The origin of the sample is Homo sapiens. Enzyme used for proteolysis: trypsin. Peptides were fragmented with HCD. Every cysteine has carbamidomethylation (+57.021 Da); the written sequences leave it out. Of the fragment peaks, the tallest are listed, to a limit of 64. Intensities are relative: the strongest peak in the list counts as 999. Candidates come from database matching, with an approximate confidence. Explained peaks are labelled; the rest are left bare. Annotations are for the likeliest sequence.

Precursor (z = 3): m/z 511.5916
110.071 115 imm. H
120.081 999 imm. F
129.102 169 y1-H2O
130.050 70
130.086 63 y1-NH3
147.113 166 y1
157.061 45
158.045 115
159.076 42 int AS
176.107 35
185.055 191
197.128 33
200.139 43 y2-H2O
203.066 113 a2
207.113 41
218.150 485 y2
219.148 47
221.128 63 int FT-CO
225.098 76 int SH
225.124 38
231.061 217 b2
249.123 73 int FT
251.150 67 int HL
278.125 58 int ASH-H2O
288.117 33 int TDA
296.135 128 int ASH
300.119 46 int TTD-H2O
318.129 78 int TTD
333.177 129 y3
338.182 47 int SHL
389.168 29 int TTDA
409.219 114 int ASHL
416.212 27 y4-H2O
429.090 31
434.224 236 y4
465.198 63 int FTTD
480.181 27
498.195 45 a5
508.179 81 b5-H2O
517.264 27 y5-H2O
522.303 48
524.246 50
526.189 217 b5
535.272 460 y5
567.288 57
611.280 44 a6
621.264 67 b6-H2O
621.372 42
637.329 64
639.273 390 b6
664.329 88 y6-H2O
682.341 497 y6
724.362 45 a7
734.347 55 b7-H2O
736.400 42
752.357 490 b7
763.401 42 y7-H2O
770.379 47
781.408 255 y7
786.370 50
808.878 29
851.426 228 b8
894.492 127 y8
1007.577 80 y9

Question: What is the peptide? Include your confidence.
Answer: N[+0.9840]DASHLLVFTTDAK
Est. probability: 0.99

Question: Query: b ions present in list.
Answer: b2, b5, b6, b7 and b8.

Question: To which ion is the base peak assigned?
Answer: m/z 120.081 is labelled imm. F, which refers to the immonium ion of phenylalanine.

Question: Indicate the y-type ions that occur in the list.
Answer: y1, y2, y3, y4, y5, y6, y7, y8 and y9.

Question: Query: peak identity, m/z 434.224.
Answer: The peak at m/z 434.224 comes from y4, that is, the last 4 residues (TDAK), charge 1+.